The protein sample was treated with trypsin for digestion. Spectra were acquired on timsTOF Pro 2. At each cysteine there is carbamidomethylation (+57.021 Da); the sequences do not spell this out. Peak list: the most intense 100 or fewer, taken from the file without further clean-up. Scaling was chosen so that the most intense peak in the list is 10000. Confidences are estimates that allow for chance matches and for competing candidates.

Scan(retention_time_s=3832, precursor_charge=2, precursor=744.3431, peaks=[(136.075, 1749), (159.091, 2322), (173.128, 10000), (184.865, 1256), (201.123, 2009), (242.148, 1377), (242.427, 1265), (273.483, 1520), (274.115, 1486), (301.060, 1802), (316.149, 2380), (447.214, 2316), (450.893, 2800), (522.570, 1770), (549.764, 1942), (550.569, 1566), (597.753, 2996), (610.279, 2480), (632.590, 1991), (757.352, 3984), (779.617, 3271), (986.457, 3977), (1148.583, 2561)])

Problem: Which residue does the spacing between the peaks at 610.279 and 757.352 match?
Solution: Gap: 147.073 | Match: phenylalanine (F) | Residue mass: 147.068

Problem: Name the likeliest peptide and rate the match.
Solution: SIDWGTAFYGDQK
How sure: 0.99
Other possibilities: n/a

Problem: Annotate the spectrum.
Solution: 136.075: immonium Y, 159.091: immonium W, 173.128: a2, 201.123: b2, 316.149: b3, 447.214: y4, 610.279: y5, 757.352: y6, 986.457: y9

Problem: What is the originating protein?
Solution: NADH:flavin oxidoreductase/NADH oxidase N-terminal domain-containing protein (GSPATT00007851001, A0CIU9), residues 365 to 377.

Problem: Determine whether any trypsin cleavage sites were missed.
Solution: None present.

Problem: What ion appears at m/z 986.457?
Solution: m/z 986.457 is assigned as y9, that is, the last 9 residues (GTAFYGDQK), charge 1+.

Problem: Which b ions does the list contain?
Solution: b2 and b3.